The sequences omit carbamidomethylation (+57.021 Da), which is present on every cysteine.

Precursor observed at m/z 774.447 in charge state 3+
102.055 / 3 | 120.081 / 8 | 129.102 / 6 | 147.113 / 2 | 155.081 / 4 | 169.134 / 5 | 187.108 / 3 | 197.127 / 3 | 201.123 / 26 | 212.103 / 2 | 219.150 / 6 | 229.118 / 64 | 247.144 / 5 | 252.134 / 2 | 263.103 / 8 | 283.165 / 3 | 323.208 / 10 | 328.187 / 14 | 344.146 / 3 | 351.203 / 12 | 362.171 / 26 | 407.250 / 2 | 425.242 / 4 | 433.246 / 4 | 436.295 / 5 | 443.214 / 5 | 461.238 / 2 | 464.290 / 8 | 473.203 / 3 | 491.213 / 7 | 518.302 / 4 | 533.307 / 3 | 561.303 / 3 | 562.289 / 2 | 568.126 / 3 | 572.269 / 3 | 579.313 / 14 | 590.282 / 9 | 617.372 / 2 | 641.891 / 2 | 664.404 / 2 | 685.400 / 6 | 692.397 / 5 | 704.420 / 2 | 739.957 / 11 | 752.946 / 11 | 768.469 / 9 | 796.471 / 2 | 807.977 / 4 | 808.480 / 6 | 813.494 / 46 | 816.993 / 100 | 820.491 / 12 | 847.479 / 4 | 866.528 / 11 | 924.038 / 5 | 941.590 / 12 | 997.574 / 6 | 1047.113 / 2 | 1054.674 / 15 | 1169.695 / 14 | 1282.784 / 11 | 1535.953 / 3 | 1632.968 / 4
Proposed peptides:
1) VEVFDVPGPVLDLKPVVTNRK, probability 99%
Modified residues: none; Elemental formula: C107H177N27O30; Calculated monoisotopic mass: 2320.3155 Da; Explained intensity: 84%; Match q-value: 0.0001; Protein match: Titin (Ttn, A2ASS6); Observed mass: 2320.319 Da; Residues the ladder does not order: V1-E2, P9-V10, P15-V16, T18-R20
Fragment matches: y1 (147.11), y4 (518.30), y5 (617.37), y7 (813.49), y7^2+ (407.25), y8 (941.59), y9 (1054.67), y10 (1169.70), y11 (1282.78), y11^2+ (641.89), y13^2+ (739.96), y14^2+ (768.47), y15 (1632.97), y15^2+ (816.99), y16^2+ (866.53), y17^2+ (924.04), y18^2+ (997.57), y19^2+ (1047.11), b2 (229.12), b3 (328.19), b5 (590.28), y1-H2O (129.10), y7-NH3 (796.47), y15-NH3^2+ (808.48), b5-H2O (572.27), a2 (201.12), a5 (562.29), internal-PG (155.08), internal-VP-CO (169.13), internal-VP (197.13), internal-VF-CO (219.15), internal-VF (247.14), internal-PGP (252.13), internal-FD (263.10), internal-VPGP (351.20), internal-VFD (362.17), internal-PVLD (425.24), internal-VFDV (461.24), internal-PGPVL (464.29), internal-EVFD (491.21), internal-PGPVLD (579.31), imm E (102.06), imm F (120.08)

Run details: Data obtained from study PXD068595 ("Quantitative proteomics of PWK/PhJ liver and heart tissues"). Organism of origin: Mus musculus. Conditions of this sample: strain: PWK/PhJ; material: heart. Proteins were proteolysed with trypsin. The measurements used Orbitrap Exploris 480 as the mass spectrometer and HCD for fragmentation.